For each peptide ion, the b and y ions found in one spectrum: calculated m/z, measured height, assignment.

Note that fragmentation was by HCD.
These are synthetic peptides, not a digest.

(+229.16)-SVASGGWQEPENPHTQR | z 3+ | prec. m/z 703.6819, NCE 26
175.119 | 9 (y1)
271.146 | 7 (y4^2)
303.178 | 6 (y2)
317.202 | 4 (b1)
319.672 | 12 (y5^2)
376.694 | 5 (y6^2)
404.225 | 15 (y3)
416.271 | 9 (b2)
441.215 | 2 (y7^2)
487.308 | 15 (b3)
489.741 | 33 (y8^2)
541.284 | 7 (y4)
574.340 | 14 (b4)
631.361 | 16 (b5)
638.337 | 40 (y5)
688.383 | 100 (b6)

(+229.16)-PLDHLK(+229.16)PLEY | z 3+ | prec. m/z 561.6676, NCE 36
182.081 | 6 (y1)
311.124 | 3 (y2)
346.700 | 35 (b4^2)
403.242 | 5 (b5^2)
424.208 | 2 (y3)
440.307 | 6 (b2)
521.261 | 14 (y4)
555.334 | 83 (b3)
581.871 | 100 (b6^2)
630.397 | 1 (b7^2)
686.939 | 3 (b8^2)
692.393 | 37 (b4)
751.461 | 2 (b9^2)
805.477 | 10 (b5)
878.518 | 20 (y5)
991.603 | 4 (y6)

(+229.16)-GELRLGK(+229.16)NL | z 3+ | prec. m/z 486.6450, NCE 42
132.102 | 3 (y1)
246.145 | 3 (y2)
287.192 | 18 (b1)
343.213 | 19 (b4^2)
416.234 | 100 (b2)
428.266 | 4 (b6^2)
465.308 | 17 (y6^2)
521.850 | 37 (y7^2)
529.318 | 40 (b3)
603.403 | 8 (y3)
660.424 | 43 (y4)
685.419 | 2 (b4)
773.508 | 21 (y5)
855.525 | 13 (b6)

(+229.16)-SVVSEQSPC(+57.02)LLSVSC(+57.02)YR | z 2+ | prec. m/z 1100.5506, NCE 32
175.119 | 27 (y1)
317.202 | 85 (b1)
338.182 | 10 (y2)
416.271 | 100 (b2)
498.213 | 7 (y3)
515.339 | 71 (b3)
585.245 | 22 (y4)
602.371 | 37 (b4)
684.313 | 10 (y5)
731.414 | 46 (b5)
771.345 | 28 (y6)
859.472 | 52 (b6)
884.429 | 17 (y7)
946.504 | 57 (b7)
997.514 | 11 (y8)
1157.544 | 9 (y9)
1203.588 | 14 (b9)
1254.597 | 74 (y10)
1316.672 | 11 (b10)
1341.629 | 44 (y11)
1429.756 | 7 (b11)
1469.688 | 35 (y12)
1516.788 | 5 (b12)
1598.730 | 18 (y13)
1615.856 | 3 (b13)
1685.762 | 58 (y14)
1784.831 | 32 (y15)
1883.899 | 11 (y16)

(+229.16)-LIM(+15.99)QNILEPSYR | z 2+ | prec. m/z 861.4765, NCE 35
175.119 | 23 (y1)
338.182 | 3 (y2)
343.254 | 67 (b1)
425.214 | 4 (y3)
456.338 | 38 (b2)
522.267 | 100 (y4)
603.374 | 8 (b3)
651.310 | 9 (y5)
764.394 | 14 (y6)
845.475 | 8 (b5)
877.478 | 5 (y7)
958.559 | 10 (b6)
991.521 | 8 (y8)
1071.643 | 5 (b7)
1119.579 | 11 (y9)
1200.686 | 18 (b8)
1266.615 | 7 (y10)
1379.699 | 4 (y11)

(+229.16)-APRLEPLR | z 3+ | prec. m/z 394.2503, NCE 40
175.119 | 100 (y1)
193.132 | 6 (y3^2)
277.684 | 43 (b3^2)
288.203 | 9 (y2)
301.207 | 83 (b1)
334.226 | 11 (b4^2)
385.256 | 87 (y3)
392.245 | 1 (y6^2)
398.748 | 51 (b5^2)
440.772 | 14 (y7^2)
447.274 | 13 (b6^2)
514.298 | 15 (y4)
627.382 | 21 (y5)
796.488 | 1 (b5)

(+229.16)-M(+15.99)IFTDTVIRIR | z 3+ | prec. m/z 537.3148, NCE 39
175.119 | 26 (y1)
222.656 | 1 (y3^2)
279.198 | 3 (y4^2)
288.203 | 5 (y2)
328.732 | 7 (y5^2)
377.206 | 4 (b1)
379.256 | 100 (y6^2)
436.769 | 12 (y7^2)
444.304 | 3 (y3)
487.293 | 4 (y8^2)
490.290 | 8 (b2)
557.388 | 6 (y4)
560.827 | 5 (y9^2)
617.369 | 9 (y10^2)
637.358 | 3 (b3)
656.457 | 1 (y5)
661.871 | 2 (b9^2)
757.504 | 5 (y6)
853.433 | 3 (b5)
954.480 | 1 (b6)
973.579 | 1 (y8)

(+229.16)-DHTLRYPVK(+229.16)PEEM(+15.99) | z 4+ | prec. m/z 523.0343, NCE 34
166.053 | 17 (y1)
241.632 | 1 (b2^2)
292.156 | 2 (b3^2)
295.096 | 4 (y2)
339.189 | 3 (b6^3)
345.197 | 14 (b1)
371.540 | 1 (b7^3)
426.748 | 10 (b5^2)
482.256 | 2 (b2)
508.280 | 7 (b6^2)
521.191 | 13 (y4)
523.649 | 100 (b9^3)
556.000 | 1 (b10^3)
556.806 | 2 (b7^2)
583.304 | 2 (b3)
599.014 | 27 (b11^3)
606.340 | 6 (b8^2)
642.028 | 16 (b12^3)
696.388 | 1 (b4)

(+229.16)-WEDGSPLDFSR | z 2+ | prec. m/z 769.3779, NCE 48
175.119 | 78 (y1)
262.151 | 19 (y2)
409.219 | 100 (y3)
416.250 | 25 (b1)
524.246 | 7 (y4)
545.292 | 22 (b2)
660.319 | 34 (b3)
717.341 | 39 (b4)
734.383 | 11 (y6)
804.373 | 37 (b5)
878.437 | 29 (y8)
1129.536 | 7 (b8)

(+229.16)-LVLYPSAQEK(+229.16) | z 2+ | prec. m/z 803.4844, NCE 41
343.254 | 95 (b1)
376.276 | 29 (y1)
442.323 | 100 (b2)
505.318 | 16 (y2)
555.407 | 67 (b3)
633.377 | 11 (y3)
704.414 | 11 (y4)
718.470 | 19 (b4)
791.446 | 9 (y5)
888.499 | 43 (y6)
902.555 | 2 (b6)
1051.562 | 10 (y7)
1164.646 | 4 (y8)
1263.715 | 2 (y9)

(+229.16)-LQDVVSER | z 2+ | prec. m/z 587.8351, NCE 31
175.119 | 55 (y1)
304.162 | 3 (y2)
343.254 | 21 (b1)
391.194 | 4 (y3)
471.313 | 8 (b2)
490.262 | 5 (y4)
586.340 | 100 (b3)
589.330 | 88 (y5)
685.408 | 32 (b4)
704.357 | 6 (y6)
784.477 | 36 (b5)
832.416 | 23 (y7)
871.509 | 13 (b6)
1000.551 | 26 (b7)